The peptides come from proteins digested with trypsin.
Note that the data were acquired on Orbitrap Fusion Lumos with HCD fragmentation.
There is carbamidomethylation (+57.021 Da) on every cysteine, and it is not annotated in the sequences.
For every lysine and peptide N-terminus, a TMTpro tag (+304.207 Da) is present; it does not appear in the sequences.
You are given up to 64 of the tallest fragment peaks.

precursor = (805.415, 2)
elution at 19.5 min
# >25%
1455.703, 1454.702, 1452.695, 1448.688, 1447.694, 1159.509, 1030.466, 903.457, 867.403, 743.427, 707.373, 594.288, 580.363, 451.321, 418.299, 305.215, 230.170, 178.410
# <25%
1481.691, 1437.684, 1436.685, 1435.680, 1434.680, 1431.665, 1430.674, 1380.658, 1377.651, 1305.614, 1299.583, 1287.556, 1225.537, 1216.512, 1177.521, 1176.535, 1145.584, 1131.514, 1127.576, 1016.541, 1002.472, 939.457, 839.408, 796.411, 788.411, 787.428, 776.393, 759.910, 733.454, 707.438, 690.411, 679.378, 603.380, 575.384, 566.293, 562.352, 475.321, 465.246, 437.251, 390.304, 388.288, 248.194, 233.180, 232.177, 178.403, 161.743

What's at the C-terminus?
Lysine, K.

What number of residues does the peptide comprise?
Its length is 7 residues.

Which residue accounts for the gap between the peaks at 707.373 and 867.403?
Measured gap 160.030 versus residue mass 160.031: a match to cysteine (C) with carbamidomethylation.

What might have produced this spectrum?
CELCYEK (prob. 99%)

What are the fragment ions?
y1 +K (451.321), y2 +E (580.363), y3 +Y (743.427), y4 +C (903.457), y5 +L (1016.541), y6 +E (1145.584), b1 +C (465.246), b2 +E (594.288), b3 +L (707.373), b4 +C (867.403), b5 +Y (1030.466), b6 +E (1159.509), y2-H2O (562.352), y6-H2O (1127.576), a1 (437.251), a2 (566.293), a3 (679.378), a4 (839.408), a5 (1002.472), a6 (1131.514), precursor-H2O²⁺ (796.411), intact tag (305.215)